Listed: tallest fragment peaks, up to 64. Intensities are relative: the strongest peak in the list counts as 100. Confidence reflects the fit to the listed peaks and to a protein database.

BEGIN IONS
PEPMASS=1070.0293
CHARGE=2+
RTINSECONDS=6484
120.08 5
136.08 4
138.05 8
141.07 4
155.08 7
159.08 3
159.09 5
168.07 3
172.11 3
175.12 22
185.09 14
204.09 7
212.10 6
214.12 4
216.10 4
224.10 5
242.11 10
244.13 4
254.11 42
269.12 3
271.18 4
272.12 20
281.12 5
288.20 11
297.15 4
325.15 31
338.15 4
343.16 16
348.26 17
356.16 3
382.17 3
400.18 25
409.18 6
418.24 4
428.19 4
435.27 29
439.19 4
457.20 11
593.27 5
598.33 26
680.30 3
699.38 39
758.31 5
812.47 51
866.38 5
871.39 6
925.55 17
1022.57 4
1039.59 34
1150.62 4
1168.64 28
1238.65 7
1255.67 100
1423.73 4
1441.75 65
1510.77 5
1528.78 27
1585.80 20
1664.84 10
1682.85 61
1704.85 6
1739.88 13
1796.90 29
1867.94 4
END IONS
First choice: [Acetyl]-AASAGGPGSWSENILTYFLR (very high)
PTMs: acetylation on the N-terminus
Monoisotopic mass: 2138.0433 Da
Precursor error: +0.4 ppm
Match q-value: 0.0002
From protein: Family with sequence similarity 151, member B (Fam151b, A0ABZ3NNM5)
Residues: 2-21
Peak identities: 120.08 immonium F; 136.08 immonium Y; 141.07 int(AS-H2O); 155.08 int(GP); 159.08 int(AS); 159.09 immonium W; 175.12 y1; 185.09 b2; 212.10 int(GGP); 216.10 int(SAG); 224.10 int(PGS-H2O); 242.11 int(PGS); 244.13 a3; 254.11 b3-H2O; 269.12 int(GGPG); 271.18 y2-NH3; 272.12 b3; 288.20 y2; 325.15 b4-H2O; 343.16 b4; 382.17 b5-H2O; 400.18 b5; 418.24 y3-NH3; 428.19 int(PGSW); 435.27 y3; 439.19 b6-H2O; 457.20 b6; 593.27 b8-H2O; 598.33 y4; 680.30 b9-H2O; 699.38 y5; 812.47 y6; 866.38 b10-H2O; 925.55 y7; 1022.57 y8-NH3; 1039.59 y8; 1150.62 y9-H2O; 1168.64 y9; 1238.65 y10-NH3; 1255.67 y10; 1423.73 y11-H2O; 1441.75 y11; 1510.77 y12-H2O; 1528.78 y12; 1585.80 y13; 1664.84 y14-H2O; 1682.85 y14; 1739.88 y15; 1796.90 y16; 1867.94 y17

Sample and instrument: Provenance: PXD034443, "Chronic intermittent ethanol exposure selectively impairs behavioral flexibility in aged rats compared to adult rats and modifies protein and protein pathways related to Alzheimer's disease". Sample origin: Rattus norvegicus. Conditions of this sample: material: hippocampus; time: young adult (8 weeks old at start); tmt mix: ethanol gavage and water gavage rats; fraction: 12. Peptides were generated by digestion with trypsin. The data come from Q Exactive HF.